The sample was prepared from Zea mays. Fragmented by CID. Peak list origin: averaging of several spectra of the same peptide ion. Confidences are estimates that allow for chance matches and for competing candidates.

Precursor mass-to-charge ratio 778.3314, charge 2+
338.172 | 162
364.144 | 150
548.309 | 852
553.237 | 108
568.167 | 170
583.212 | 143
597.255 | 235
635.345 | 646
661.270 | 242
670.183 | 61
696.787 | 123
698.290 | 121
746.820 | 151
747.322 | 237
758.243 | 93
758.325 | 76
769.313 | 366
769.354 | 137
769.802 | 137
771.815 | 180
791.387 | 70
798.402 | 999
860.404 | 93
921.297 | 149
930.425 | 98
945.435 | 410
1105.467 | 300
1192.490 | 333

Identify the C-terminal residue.
R, that is, arginine.

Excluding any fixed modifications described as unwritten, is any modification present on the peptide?
Affirmative: carbamidomethylation on C5 and oxidation on M6.

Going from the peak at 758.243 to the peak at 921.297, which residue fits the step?
Spacing 163.054 -> tyrosine (Y), residue mass 163.063.

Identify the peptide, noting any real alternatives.
1. YAESC(+57.02)M(+15.99)YSPIYR (0.99)

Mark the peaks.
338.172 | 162 y2
364.144 | 150 b3
548.309 | 852 y4
553.237 | 108 y8²⁺
568.167 | 170 ?
583.212 | 143 ?
597.255 | 235 ?
635.345 | 646 y5
661.270 | 242 y10²⁺
670.183 | 61 ?
696.787 | 123 y11²⁺
698.290 | 121 ?
746.820 | 151 ?
747.322 | 237 ?
758.243 | 93 b6
758.325 | 76 ?
769.313 | 366 parent-H2O²⁺
769.354 | 137 ?
769.802 | 137 parent-NH3²⁺
771.815 | 180 ?
791.387 | 70 ?
798.402 | 999 y6
860.404 | 93 ?
921.297 | 149 b7
930.425 | 98 ?
945.435 | 410 y7
1105.467 | 300 y8
1192.490 | 333 y9

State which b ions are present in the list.
b3, b6 and b7.

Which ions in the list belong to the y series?
y2, y4, y5, y6, y7, y8, y9, y10 and y11.

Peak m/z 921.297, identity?
m/z 921.297: b7, the first 7 residues (YAESCMY), charge 1+.